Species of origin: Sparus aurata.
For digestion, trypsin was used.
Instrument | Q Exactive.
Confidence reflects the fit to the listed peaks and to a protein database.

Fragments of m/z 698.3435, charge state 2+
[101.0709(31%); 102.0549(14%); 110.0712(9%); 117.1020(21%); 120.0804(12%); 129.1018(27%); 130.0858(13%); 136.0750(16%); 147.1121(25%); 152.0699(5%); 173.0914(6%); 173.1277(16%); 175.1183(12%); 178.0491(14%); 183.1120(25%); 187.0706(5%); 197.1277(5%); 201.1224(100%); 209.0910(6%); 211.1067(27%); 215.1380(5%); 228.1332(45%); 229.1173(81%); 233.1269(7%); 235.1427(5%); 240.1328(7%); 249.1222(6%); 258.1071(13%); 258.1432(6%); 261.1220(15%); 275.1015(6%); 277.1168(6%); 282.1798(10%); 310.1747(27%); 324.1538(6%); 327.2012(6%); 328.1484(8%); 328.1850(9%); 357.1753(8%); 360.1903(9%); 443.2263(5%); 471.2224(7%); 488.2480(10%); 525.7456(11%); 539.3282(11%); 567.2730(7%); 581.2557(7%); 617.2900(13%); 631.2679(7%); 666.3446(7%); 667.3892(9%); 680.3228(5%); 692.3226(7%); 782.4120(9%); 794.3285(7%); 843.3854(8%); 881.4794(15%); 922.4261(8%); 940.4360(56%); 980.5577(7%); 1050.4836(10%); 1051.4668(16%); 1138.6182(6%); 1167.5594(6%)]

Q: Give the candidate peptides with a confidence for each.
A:
1. TKPEPPEETDPR	firm

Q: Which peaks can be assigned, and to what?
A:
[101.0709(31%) [?]; 102.0549(14%) [immonium E]; 110.0712(9%) [?]; 117.1020(21%) [?]; 120.0804(12%) [?]; 129.1018(27%) [?]; 130.0858(13%) [?]; 136.0750(16%) [?]; 147.1121(25%) [?]; 152.0699(5%) [?]; 173.0914(6%) [?]; 173.1277(16%) [?]; 175.1183(12%) [y_1]; 178.0491(14%) [?]; 183.1120(25%) [?]; 187.0706(5%) [?]; 197.1277(5%) [?]; 201.1224(100%) [?]; 209.0910(6%) [?]; 211.1067(27%) [?]; 215.1380(5%) [?]; 228.1332(45%) [?]; 229.1173(81%) [?]; 233.1269(7%) [?]; 235.1427(5%) [?]; 240.1328(7%) [?]; 249.1222(6%) [?]; 258.1071(13%) [?]; 258.1432(6%) [?]; 261.1220(15%) [?]; 275.1015(6%) [?]; 277.1168(6%) [?]; 282.1798(10%) [?]; 310.1747(27%) [b_3-NH3]; 324.1538(6%) [?]; 327.2012(6%) [b_3]; 328.1484(8%) [?]; 328.1850(9%) [?]; 357.1753(8%) [?]; 360.1903(9%) [?]; 443.2263(5%) [?]; 471.2224(7%) [y_4-NH3]; 488.2480(10%) [y_4]; 525.7456(11%) [?]; 539.3282(11%) [?]; 567.2730(7%) [?]; 581.2557(7%) [?]; 617.2900(13%) [y_5]; 631.2679(7%) [?]; 666.3446(7%) [?]; 667.3892(9%) [?]; 680.3228(5%) [?]; 692.3226(7%) [?]; 782.4120(9%) [?]; 794.3285(7%) [?]; 843.3854(8%) [y_7]; 881.4794(15%) [?]; 922.4261(8%) [y_8-H2O]; 940.4360(56%) [y_8]; 980.5577(7%) [?]; 1050.4836(10%) [?]; 1051.4668(16%) [y_9-H2O]; 1138.6182(6%) [?]; 1167.5594(6%) [?]]
Likely co-fragmented peptide: GSLGTVVDQPAPVR (2+, m/z 698.38): b_3 258.1432, y_5 539.3282, y_6 667.3892, y_7 782.4120, y_8 881.4794, y_9 980.5577, y_11 1138.6182